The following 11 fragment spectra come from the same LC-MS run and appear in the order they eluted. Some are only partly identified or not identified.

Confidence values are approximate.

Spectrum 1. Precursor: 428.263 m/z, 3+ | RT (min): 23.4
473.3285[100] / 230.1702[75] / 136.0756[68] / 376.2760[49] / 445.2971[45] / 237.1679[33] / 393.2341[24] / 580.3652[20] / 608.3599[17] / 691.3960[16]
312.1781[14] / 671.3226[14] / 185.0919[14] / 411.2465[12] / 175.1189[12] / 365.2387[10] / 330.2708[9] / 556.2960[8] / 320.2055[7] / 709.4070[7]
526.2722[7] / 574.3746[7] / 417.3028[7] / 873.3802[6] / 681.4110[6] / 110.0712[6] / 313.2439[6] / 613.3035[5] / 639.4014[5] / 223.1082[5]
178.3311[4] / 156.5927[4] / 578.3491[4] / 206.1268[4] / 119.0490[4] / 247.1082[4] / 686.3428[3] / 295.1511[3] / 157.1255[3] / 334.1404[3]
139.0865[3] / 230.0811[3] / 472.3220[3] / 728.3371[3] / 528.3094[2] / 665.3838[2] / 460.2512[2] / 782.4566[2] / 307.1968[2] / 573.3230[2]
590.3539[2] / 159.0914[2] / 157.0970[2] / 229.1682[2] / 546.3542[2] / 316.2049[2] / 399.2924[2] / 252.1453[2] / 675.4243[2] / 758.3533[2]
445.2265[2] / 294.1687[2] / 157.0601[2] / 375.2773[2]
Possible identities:
* K(+229.16)SYTTPK(+229.16) [70%]
* something unlisted [30%]
Ion assignments:
473.3285: y2
230.1702: tag ion
136.0756: Y immonium
376.2760: y1
445.2971: b2
237.1679: y2++
580.3652: a3
608.3599: b3
691.3960: b4-H2O
330.2708: a1
709.4070: b4
574.3746: y3
417.3028: a2
681.4110: a4
590.3539: b3-H2O
675.4243: y4

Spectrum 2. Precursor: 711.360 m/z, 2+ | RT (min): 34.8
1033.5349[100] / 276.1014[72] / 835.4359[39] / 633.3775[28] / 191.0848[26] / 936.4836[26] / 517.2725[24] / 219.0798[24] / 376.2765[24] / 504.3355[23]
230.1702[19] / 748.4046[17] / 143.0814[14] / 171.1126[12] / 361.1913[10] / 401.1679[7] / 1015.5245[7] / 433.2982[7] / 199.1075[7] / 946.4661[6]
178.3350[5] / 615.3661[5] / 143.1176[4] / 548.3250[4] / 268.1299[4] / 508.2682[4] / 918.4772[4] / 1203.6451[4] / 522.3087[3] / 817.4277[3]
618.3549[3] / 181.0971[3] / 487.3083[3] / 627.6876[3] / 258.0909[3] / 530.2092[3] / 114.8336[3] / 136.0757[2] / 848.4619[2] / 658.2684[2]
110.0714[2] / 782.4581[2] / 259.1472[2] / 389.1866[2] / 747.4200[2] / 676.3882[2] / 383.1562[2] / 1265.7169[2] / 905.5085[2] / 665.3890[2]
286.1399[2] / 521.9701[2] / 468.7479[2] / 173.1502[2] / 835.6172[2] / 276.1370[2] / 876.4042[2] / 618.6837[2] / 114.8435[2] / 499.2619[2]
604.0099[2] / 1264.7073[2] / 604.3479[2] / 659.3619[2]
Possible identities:
* SMGLPTSDEQK(+229.16) [99%]
Bond coverage: 9 of 10 | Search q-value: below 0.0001
Ion assignments:
1033.5349: y7
276.1014: b3
835.4359: y5
633.3775: y3
191.0848: a2
936.4836: y6
517.2725: y7++
219.0798: b2
376.2765: y1
504.3355: y2
230.1702: tag ion
748.4046: y4
171.1126: int GL
361.1913: a4
401.1679: int PTSD
1015.5245: y7-H2O
199.1075: int PT
615.3661: y3-H2O
143.1176: int GL-CO
268.1299: int PTS-H2O
508.2682: y7-H2O++
918.4772: y6-H2O
1203.6451: y9
817.4277: y5-H2O
181.0971: int PT-H2O
487.3083: y2-NH3
258.0909: b3-H2O
530.2092: int PTSDE
658.2684: int PTSDEQ
389.1866: b4
286.1399: int PTS
468.7479: y6++

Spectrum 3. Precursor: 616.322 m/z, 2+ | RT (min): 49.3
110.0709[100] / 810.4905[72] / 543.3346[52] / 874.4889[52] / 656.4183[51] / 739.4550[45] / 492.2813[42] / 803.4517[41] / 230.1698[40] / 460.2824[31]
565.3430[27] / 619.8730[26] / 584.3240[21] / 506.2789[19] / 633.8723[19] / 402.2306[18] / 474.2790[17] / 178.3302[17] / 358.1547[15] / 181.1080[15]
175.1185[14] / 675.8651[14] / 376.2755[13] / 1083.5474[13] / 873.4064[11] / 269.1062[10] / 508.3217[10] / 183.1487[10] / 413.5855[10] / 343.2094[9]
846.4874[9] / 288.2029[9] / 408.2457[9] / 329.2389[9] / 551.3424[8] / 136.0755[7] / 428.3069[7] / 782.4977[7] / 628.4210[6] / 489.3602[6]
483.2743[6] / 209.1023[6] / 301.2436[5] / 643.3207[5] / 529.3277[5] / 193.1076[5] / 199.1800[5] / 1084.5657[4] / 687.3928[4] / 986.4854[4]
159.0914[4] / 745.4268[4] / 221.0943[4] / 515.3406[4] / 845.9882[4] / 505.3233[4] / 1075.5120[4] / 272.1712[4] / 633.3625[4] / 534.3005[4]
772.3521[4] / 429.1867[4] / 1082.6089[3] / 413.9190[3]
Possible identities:
* (+229.16)-VVDLM(+15.99)AHMA [99%]
Bond coverage: 7 of 8 | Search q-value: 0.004 | Termini: one end was not made by the enzyme
Ion assignments:
110.0709: H immonium
810.4905: b6-CH4SO
543.3346: b3
874.4889: b6
656.4183: b4
739.4550: b5-CH4SO
803.4517: b5
230.1698: tag ion
584.3240: precursor-CH4SO++
506.2789: b7++
358.1547: y3
329.2389: b1
428.3069: b2
628.4210: a4
301.2436: a1
221.0943: y2
515.3406: a3
429.1867: y4

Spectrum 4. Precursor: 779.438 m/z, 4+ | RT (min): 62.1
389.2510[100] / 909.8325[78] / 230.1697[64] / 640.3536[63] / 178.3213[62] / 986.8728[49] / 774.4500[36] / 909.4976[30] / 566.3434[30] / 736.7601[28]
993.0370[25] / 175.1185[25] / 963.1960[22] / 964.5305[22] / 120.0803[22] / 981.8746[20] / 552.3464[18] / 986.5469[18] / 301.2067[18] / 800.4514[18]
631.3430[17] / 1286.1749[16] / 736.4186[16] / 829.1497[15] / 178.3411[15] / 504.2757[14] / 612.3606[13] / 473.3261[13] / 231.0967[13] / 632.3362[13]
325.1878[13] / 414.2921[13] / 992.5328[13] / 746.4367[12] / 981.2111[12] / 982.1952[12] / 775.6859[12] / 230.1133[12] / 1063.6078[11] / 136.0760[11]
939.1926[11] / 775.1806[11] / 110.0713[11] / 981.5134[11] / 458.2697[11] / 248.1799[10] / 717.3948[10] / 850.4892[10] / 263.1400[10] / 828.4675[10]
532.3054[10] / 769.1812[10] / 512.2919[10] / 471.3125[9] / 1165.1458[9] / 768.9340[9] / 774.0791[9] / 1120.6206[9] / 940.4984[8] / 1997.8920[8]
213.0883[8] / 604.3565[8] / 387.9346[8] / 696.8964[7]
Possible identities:
* (+229.16)-ALSSEGK(+229.16)PYVTK(+229.16)EELYQN(+0.98)LTR [90%]
Bond coverage: 9 of 20 | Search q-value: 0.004
Ion assignments:
389.2510: y3
909.8325: b18+++ iso1
230.1697: tag ion
909.4976: b18+++
566.3434: b7++
993.0370: y14++ iso1
175.1185: y1
301.2067: b1
736.4186: b14+++
504.2757: y4
473.3261: a3
632.3362: y5
414.2921: b2
992.5328: y14++
136.0760: Y immonium
775.1806: precursor-NH3++++
717.3948: b5
828.4675: b16+++

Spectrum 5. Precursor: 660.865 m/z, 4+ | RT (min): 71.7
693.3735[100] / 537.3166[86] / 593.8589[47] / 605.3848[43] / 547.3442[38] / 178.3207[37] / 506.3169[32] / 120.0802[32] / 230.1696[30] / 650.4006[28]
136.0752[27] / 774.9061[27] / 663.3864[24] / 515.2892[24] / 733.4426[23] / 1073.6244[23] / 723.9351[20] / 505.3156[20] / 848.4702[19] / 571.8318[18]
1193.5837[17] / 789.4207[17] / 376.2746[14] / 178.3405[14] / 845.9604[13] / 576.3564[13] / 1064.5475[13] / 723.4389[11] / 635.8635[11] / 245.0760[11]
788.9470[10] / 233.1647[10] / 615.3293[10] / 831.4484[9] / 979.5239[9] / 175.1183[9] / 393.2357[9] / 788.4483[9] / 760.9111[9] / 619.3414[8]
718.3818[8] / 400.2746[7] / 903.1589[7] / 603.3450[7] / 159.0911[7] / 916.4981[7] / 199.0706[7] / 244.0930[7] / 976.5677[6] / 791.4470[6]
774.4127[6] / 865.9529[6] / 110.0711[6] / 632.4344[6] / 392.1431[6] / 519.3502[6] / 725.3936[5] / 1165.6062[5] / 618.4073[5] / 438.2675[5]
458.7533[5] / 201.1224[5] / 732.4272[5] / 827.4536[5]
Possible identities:
* (+229.16)-YLVQDTDEFILPTGANK(+229.16)TR at M+1 [99%]
Bond coverage: 14 of 18 | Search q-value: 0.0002
Ion assignments:
537.3166: y8++
593.8589: y9++
605.3848: b3
506.3169: b2
120.0802: F immonium
230.1696: tag ion
650.4006: y10++
136.0752: Y immonium
733.4426: b4
1073.6244: y8
723.9351: y11++
848.4702: b5
1193.5837: b8
845.9604: y13++
1064.5475: b7
245.0760: int DE
788.9470: y12++ iso1
831.4484: b5-NH3
175.1183: y1
393.2357: b1
788.4483: y12++
244.0930: int QD
976.5677: y7
392.1431: int DEF
438.2675: y6++

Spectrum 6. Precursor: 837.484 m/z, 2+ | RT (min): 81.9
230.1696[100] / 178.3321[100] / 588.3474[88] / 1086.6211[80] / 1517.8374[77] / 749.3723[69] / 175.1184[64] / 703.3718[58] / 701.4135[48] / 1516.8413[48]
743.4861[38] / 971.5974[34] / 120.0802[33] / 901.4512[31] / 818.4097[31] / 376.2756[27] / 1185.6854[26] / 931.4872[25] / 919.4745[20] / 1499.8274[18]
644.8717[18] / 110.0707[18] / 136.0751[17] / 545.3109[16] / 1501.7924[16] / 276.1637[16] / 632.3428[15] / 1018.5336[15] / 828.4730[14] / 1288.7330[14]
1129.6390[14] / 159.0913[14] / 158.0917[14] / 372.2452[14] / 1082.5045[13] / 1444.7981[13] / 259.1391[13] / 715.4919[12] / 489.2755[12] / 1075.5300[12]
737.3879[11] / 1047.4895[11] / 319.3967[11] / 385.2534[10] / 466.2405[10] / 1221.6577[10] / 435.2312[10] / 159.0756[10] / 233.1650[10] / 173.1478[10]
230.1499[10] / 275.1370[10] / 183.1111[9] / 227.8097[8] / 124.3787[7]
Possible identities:
* (+229.16)-SILK(+72.02)IDDVVNTR [75%]
* something unlisted [25%]
Ion assignments:
230.1696: tag ion
588.3474: y5
1086.6211: b7
175.1184: y1
703.3718: y6
743.4861: b4
971.5974: b6
818.4097: y7
1185.6854: b8
931.4872: y8
1499.8274: b11
276.1637: y2
828.4730: precursor-H2O++
158.0917: y1-NH3
259.1391: y2-NH3
715.4919: a4
489.2755: y4
466.2405: y8++

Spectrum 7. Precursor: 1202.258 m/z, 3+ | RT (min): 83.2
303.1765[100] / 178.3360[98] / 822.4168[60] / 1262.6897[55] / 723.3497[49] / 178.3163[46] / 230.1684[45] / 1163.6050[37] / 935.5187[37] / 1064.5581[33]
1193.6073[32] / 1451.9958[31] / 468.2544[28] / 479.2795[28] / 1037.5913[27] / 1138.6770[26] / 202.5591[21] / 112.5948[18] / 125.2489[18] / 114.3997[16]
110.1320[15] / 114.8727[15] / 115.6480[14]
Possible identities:
* (+229.16)-NYSEVIEVDESDVEEDIFPTTSK(+229.16)TDQR at M+1 [90%]
Bond coverage: 5 of 26 | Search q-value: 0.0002
Ion assignments:
303.1765: y2
822.4168: b5
1262.6897: y9
723.3497: b4
230.1684: tag ion
1163.6050: b8
479.2795: a2

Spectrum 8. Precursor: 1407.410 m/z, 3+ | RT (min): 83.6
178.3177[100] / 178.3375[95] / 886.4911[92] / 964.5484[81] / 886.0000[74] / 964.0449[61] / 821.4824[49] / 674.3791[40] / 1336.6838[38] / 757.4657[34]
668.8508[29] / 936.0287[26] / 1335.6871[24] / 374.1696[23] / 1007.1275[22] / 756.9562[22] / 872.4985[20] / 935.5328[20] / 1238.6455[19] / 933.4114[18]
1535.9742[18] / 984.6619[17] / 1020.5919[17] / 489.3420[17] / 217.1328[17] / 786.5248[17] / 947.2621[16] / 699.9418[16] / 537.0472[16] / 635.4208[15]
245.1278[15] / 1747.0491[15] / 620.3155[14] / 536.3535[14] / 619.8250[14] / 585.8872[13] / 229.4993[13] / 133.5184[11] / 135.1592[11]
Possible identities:
* (+229.16)-AK(+229.16)QVVSVVQDEEVGLPFEASPESPPPASPDGVTEIR at M+1 [90%]
Bond coverage: 14 of 35 | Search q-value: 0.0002
Ion assignments:
964.5484: b14++ iso1
886.0000: b12++
964.0449: b14++
821.4824: b11++
674.3791: y6
1336.6838: y13 iso1
936.0287: b13++ iso1
1335.6871: y13
374.1696: int PFE
756.9562: b10++
935.5328: b13++
1238.6455: y12
984.6619: b5
1020.5919: b15++
786.5248: b3
635.4208: b8++
536.3535: b6++
619.8250: y12++
585.8872: b7++

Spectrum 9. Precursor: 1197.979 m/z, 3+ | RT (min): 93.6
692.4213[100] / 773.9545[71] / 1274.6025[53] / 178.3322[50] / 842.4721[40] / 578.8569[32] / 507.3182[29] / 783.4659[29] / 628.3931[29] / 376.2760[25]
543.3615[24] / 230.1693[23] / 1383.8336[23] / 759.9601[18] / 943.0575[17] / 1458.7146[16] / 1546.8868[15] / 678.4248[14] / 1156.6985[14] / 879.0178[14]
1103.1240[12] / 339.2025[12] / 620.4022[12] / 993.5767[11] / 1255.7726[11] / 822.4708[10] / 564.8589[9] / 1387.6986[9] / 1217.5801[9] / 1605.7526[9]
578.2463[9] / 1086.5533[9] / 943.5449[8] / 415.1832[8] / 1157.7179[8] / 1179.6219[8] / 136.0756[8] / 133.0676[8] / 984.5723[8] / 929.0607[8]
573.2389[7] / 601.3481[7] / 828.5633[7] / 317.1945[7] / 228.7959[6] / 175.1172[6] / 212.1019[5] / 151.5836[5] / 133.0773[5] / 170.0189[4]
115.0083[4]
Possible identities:
* (+229.16)-QLK(+229.16)EAQVQYPLQTFAIGMEDSPDLLAAR at M+1 [95%]
Bond coverage: 18 of 27 | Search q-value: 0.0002
Ion assignments:
692.4213: b8++
773.9545: b9++
1274.6025: y12
842.4721: y8
578.8569: b6++
628.3931: b7++
543.3615: y5
230.1693: tag ion
1383.8336: b8
943.0575: b12++
1458.7146: y14
1546.8868: b9
1156.6985: b6
879.0178: b11++
339.2025: int PLQ
993.5767: b13++
1255.7726: b7
822.4708: b10++
1387.6986: y13
1217.5801: y11
1086.5533: y10
136.0756: Y immonium
984.5723: b13-H2O++
828.5633: b3
317.1945: y3
175.1172: y1

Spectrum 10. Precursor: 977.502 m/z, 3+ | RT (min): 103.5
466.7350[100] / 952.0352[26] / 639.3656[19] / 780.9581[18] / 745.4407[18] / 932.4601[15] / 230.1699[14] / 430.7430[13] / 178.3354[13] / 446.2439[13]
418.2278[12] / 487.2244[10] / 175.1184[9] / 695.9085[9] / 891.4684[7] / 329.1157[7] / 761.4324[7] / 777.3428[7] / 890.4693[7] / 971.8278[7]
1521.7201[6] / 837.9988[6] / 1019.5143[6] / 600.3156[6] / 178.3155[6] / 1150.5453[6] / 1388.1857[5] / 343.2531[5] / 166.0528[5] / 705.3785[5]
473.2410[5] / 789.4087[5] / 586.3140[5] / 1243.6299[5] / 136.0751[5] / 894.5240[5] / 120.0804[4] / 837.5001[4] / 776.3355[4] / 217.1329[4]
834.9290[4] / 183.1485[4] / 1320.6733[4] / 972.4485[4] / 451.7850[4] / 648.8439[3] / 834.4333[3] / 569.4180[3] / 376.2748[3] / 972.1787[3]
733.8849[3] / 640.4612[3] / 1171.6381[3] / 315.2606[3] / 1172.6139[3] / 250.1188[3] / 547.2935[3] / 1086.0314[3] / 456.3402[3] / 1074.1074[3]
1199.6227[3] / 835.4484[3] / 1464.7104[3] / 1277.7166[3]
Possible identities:
* (+229.16)-TDTGRGN(+0.98)GPLPLGGSGLMEEMSALLAR [98%]
Bond coverage: 15 of 26 | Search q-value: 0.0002
Ion assignments:
466.7350: b7++
932.4601: b7
230.1699: tag ion
446.2439: b2
175.1184: y1
891.4684: y8 iso1
761.4324: y7
890.4693: y8
971.8278: precursor-NH3+++
1521.7201: y15
1019.5143: y9
600.3156: b10++
1150.5453: y10
705.3785: b12++
586.3140: b4-H2O
834.9290: b16++ iso1
1320.6733: y12
972.4485: b8-NH3
648.8439: b11++
834.4333: b16++
733.8849: b13++
547.2935: b3
1086.0314: y22++
1199.6227: b10
1464.7104: y14

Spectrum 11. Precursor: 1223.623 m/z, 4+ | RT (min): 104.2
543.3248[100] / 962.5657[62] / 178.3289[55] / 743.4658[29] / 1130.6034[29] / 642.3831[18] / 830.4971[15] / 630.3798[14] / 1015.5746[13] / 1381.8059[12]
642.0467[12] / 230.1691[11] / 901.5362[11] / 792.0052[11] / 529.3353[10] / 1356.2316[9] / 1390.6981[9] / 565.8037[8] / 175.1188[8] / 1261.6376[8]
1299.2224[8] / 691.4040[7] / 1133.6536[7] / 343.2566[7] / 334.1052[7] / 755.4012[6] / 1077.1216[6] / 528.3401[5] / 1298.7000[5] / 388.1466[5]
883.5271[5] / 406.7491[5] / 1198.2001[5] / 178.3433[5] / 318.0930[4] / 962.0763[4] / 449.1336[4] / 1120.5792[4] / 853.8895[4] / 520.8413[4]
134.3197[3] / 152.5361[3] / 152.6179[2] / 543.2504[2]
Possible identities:
* (+229.16)-LWTLSANDMEDDSMDLIDSDELLDPEDLK(+229.16)K(+229.16)PDPASLR at M+1 [90%]
Bond coverage: 16 of 36 | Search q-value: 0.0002
Ion assignments:
543.3248: y5
962.5657: y13++
743.4658: b4
1130.6034: b8
642.3831: y13+++ iso1
830.4971: b5
630.3798: b3
1015.5746: b7
642.0467: y13+++
230.1691: tag ion
901.5362: b6
792.0052: y10++
529.3353: b2
1356.2316: y20++
1390.6981: b10
175.1188: y1
1261.6376: b9
343.2566: b1
334.1052: int DSM
755.4012: y7
528.3401: y10+++
388.1466: int SAND
883.5271: b6-H2O
318.0930: int DDS
449.1336: int DDSM

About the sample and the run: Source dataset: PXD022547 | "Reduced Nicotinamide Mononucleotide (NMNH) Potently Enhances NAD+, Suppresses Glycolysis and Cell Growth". The specimen is from Homo sapiens. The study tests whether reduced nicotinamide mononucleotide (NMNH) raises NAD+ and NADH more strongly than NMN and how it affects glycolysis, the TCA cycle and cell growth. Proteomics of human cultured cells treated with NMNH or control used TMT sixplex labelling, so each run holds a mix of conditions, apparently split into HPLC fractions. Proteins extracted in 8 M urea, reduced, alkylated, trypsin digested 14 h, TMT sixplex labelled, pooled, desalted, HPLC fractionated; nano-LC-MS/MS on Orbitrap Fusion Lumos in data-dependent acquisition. Sample details: material: cultured cells. The digest was prepared with trypsin. Recorded with HCD fragmentation (instrument: Orbitrap Fusion Lumos).